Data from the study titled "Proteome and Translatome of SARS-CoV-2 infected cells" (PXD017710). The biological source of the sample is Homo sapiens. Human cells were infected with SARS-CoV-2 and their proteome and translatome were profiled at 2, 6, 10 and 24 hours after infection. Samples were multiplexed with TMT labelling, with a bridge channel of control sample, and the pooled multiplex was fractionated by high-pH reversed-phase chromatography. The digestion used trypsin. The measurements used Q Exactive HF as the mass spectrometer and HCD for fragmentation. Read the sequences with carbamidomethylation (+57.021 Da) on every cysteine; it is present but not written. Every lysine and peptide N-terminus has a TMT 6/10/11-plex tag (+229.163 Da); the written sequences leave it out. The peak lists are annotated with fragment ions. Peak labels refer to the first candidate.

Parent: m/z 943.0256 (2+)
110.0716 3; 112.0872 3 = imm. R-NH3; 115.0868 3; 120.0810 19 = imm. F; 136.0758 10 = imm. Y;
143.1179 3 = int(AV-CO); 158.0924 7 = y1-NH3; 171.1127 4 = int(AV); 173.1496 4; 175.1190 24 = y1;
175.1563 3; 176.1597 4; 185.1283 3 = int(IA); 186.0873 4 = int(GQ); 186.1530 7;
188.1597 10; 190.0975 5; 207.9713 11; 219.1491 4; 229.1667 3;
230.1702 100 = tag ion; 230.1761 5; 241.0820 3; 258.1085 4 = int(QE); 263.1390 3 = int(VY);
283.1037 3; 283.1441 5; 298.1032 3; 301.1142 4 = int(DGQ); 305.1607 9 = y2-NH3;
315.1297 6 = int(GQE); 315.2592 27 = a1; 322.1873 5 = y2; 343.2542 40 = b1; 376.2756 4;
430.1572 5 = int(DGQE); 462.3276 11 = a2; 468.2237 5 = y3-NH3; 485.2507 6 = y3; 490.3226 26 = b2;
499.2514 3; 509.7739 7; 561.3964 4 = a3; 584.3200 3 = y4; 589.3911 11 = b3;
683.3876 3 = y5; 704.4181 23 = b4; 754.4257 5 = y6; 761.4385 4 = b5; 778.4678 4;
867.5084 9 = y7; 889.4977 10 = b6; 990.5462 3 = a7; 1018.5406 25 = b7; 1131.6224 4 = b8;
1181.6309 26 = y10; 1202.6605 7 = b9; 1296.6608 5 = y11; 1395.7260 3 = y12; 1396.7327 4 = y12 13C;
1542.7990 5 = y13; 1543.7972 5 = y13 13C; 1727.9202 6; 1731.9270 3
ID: LFVDGQEIAVVYFR
Match probability: 99%
Alternative assignments: nothing close
Elemental formula: C87[13C]4H138N19[15N]O23
Calculated mass: 1884.0348 Da
Mass error: +1.0 ppm
Bonds covered: 13 of 13
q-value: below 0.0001
Measured neutral mass: 1884.037 Da